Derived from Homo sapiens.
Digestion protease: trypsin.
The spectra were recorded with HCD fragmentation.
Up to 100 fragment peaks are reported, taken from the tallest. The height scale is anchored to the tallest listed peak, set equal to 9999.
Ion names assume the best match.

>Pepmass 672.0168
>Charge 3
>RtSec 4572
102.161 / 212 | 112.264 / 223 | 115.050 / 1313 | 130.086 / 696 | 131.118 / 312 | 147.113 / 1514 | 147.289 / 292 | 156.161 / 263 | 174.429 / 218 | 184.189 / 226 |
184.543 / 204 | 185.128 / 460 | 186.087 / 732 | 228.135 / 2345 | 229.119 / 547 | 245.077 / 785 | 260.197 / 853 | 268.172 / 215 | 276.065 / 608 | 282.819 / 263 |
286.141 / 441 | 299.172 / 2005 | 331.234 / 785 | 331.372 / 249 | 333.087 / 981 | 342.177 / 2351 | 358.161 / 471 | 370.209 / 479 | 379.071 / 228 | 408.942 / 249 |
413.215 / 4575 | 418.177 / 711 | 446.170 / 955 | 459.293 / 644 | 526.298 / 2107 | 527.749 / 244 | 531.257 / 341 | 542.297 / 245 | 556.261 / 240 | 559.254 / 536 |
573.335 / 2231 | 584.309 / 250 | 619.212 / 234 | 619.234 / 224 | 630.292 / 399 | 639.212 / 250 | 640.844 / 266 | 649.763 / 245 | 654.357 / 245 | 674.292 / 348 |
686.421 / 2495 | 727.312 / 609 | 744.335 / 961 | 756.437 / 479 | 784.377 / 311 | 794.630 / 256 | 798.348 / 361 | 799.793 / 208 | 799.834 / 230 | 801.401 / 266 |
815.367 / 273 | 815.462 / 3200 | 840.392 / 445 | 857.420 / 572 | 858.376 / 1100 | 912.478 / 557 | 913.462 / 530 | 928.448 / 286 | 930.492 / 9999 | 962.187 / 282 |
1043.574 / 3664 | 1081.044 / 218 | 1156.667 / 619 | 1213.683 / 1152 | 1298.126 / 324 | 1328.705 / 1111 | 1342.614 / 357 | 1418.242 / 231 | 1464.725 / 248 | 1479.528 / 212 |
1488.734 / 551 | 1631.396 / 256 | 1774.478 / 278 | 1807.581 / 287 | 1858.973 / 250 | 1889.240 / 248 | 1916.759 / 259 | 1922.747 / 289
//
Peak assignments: 147.113 y1, 260.197 y2, 331.234 y3, 459.293 y4, 573.335 y5, 686.421 y6, 815.462 y7, 930.492 y8, 1043.574 y9, 1156.667 y10, 1213.683 y11, 1328.705 y12, 1488.734 y13, 115.050 b1, 228.135 b2, 342.177 b3, 413.215 b4, 526.298 b5, 858.376 b8, 130.086 y1-NH3, 912.478 y8-H2O, 913.462 y8-NH3, 185.128 int(AL), 186.087 int(NA), 229.119 int(ID), 245.077 int(DE), 276.065 int(C(cam)D), 286.141 int(DGL), 299.172 int(LNA), 333.087 int(C(cam)DG), 358.161 int(IDE), 446.170 int(LC(cam)DG)
Putative peptide: (carb)-ALNALC(cam)DGLIDELNQALK
Estimated probability: 99%
Modifications: carbamylation on the N-terminus and carbamidomethylation on C6
Calculated monoisotopic mass: 2013.0201 Da
Share of listed intensity explained: 75%
Bonds covered: 17 of 17
Organism: Homo sapiens
Measured neutral mass: 2013.029 Da
Order taken from the database: none